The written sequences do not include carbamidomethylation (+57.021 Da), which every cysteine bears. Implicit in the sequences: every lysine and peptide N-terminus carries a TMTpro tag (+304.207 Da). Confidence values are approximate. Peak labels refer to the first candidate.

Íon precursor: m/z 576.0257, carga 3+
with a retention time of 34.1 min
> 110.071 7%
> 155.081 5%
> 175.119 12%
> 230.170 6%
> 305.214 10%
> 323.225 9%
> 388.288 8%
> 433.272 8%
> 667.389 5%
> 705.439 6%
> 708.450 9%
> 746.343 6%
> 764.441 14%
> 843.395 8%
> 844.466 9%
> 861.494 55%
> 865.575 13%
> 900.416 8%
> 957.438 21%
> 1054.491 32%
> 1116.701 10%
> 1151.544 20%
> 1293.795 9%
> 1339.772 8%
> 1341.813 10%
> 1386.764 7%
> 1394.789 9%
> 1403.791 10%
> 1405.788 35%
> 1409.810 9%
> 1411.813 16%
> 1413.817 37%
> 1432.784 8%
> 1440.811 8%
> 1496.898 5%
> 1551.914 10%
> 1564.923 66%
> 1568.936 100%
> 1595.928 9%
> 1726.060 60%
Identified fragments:
175.119	y1 +R
667.389	y7
764.441	y8 +P
861.494	y9 +P
1293.795	y10 +K
433.272	b1 +Q
865.575	b2 +K
1116.701	b5 +PPG
1341.813	b8 +PAG
844.466	y9-NH3
1726.060	prec
305.214	intact tag
Peptide call: QKPPGPAGPIR - confident, 99%
PTMs: only the fixed ones
Elemental formula: C66[13C]14H134N18[15N]4O19
Precursor mass error: +0.3 ppm
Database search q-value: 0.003
Order taken from the database: P6-G8, P9-I10

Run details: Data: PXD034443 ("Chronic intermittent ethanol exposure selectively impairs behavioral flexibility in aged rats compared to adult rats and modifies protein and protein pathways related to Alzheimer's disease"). Organism: Rattus norvegicus. Recorded for this sample: material: hippocampus; time: aged (70 weeks old at start); tmt mix: ethanol gavage and water gavage rats; fraction: 13. The digestion used trypsin. Run on Q Exactive HF.